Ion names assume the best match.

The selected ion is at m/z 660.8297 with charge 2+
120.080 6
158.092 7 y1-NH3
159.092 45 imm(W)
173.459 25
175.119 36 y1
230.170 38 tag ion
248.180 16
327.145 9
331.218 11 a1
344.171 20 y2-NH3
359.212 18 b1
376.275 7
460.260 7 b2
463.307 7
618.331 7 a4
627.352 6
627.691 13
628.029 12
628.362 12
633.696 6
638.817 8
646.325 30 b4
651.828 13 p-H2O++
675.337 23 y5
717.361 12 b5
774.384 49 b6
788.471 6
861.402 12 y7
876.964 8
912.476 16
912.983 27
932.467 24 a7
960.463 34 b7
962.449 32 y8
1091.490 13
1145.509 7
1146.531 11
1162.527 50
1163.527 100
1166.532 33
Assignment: (tmt)-ETGEAGWWR (99%)
Modified residues: a TMT 6/10/11-plex tag on the N-terminus
Formula: C57[13C]4H86N15[15N]O17
Error: -1.0 ppm
Bond coverage: 7 of 8
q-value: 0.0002
Protein: CD2-associated protein (CD2AP, Q9Y5K6)
Organism: Homo sapiens

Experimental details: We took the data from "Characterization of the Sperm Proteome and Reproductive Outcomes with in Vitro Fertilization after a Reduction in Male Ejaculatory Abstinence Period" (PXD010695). Derived from Homo sapiens. The sample: material: sperm from semen; clinical group: normal. Protein cleavage by trypsin. Acquired on Orbitrap Fusion with HCD.